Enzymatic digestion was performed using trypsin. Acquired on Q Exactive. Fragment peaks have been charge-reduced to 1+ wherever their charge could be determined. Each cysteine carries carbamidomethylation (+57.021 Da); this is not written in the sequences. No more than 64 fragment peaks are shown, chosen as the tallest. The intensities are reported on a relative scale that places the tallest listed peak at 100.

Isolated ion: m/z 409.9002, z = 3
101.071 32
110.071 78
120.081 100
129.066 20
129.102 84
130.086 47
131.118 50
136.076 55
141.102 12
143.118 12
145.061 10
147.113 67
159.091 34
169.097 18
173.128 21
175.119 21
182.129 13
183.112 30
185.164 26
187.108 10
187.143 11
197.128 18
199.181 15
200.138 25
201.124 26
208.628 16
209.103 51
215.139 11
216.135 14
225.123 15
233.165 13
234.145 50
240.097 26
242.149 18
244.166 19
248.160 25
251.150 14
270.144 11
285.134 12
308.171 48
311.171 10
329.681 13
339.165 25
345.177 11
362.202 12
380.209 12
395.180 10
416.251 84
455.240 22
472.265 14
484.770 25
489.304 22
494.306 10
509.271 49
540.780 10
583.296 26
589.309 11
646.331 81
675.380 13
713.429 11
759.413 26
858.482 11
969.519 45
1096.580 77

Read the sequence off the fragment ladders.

The neutral mass calculated from the precursor m/z 409.9002 and charge 3+ is 1226.679 Da.

y series | from C-terminus | start H2O + H+ (19.018):
y1 147.113: +128.095 = K
y2 234.145: +87.032 = S
y3 362.202: +128.057 = Q
y4 509.271: +147.069 = F
y5 646.331: +137.060 = H
y6 759.413: +113.082 = L/I
y7 858.482: +99.069 = V
MH+ minus the last y ion: 369.20 = residues left unassigned

Sequence with mass gaps: <369.20>VLHFQSK. Each L may be isoleucine.

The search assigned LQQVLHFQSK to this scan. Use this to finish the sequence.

Gap 369.20 -> LQQ (369.201)
Its calculated mass is 1226.677 Da, and the precursor gives 1226.679.

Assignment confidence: near certain
Peak labels: imm. Q (101.071), imm. H (110.071), imm. F (120.081), y1-H2O (129.102), y1-NH3 (130.086), y1 (147.113), y2-H2O (216.135), b2-NH3 (225.123), y2 (234.145), b2 (242.149), int. LH (251.150), int. HF (285.134), y3-NH3 (345.177), y3 (362.202), y6²⁺ (380.209), y8-H2O²⁺ (484.770), y4 (509.271), y5 (646.331), y6 (759.413), y7 (858.482), y8-NH3 (969.519), y9-H2O (1096.580)